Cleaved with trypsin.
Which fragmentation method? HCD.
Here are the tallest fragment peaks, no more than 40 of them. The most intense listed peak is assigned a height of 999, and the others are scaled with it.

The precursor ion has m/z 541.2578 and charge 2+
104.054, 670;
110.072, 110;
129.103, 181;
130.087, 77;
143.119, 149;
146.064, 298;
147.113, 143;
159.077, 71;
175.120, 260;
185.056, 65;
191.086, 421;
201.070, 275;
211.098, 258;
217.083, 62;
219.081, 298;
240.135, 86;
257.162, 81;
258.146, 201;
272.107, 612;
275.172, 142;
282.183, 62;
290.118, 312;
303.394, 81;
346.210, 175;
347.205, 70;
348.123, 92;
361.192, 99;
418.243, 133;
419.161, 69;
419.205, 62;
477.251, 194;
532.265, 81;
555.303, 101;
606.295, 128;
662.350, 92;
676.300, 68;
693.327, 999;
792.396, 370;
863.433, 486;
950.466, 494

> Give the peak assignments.
104.05 M immonium, 129.10 y1-H2O, 130.09 y1-NH3, 147.11 y1, 159.08 internal SA, 191.09 a2, 201.07 b2-H2O, 217.08 internal SE, 219.08 b2, 257.16 y2-H2O, 258.15 y2-NH3, 272.11 b3-H2O, 275.17 y2, 290.12 b3, 346.21 y3, 348.12 internal SEM, 419.16 internal SEMA, 477.25 y4, 606.30 y5, 676.30 y6-NH3, 693.33 y6, 792.40 y7, 863.43 y8, 950.47 y9

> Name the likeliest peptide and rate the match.
MSAVSEMAQK - 0.99